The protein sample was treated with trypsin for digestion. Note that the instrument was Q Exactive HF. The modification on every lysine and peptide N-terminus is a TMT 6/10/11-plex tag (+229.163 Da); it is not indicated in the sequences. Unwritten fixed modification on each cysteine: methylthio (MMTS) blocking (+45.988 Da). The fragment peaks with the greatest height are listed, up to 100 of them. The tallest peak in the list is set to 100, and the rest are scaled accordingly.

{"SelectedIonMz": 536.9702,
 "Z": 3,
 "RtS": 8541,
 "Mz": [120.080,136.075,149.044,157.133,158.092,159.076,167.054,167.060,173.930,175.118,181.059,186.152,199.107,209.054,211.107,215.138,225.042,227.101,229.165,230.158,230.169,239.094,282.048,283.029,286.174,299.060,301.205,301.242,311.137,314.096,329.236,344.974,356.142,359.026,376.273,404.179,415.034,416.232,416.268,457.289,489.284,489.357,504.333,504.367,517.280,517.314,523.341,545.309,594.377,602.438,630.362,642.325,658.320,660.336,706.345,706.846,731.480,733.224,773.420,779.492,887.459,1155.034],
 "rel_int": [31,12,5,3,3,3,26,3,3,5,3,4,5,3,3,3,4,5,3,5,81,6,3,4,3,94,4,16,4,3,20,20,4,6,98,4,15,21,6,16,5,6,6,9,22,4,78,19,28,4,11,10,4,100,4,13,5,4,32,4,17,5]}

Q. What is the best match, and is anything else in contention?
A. VSEDLNQAFK [almost certain]

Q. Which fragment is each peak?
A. y_1 376.273, y_2 523.341, y_3 594.377, b_1 329.236, b_2 416.268, b_3 545.309, b_4 660.336, b_5 773.420, b_6 887.459, b_4-H2O 642.325, a_1 301.242, a_3 517.314, imm F 120.080, tag ion 230.169

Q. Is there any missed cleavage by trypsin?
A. No missed cleavages.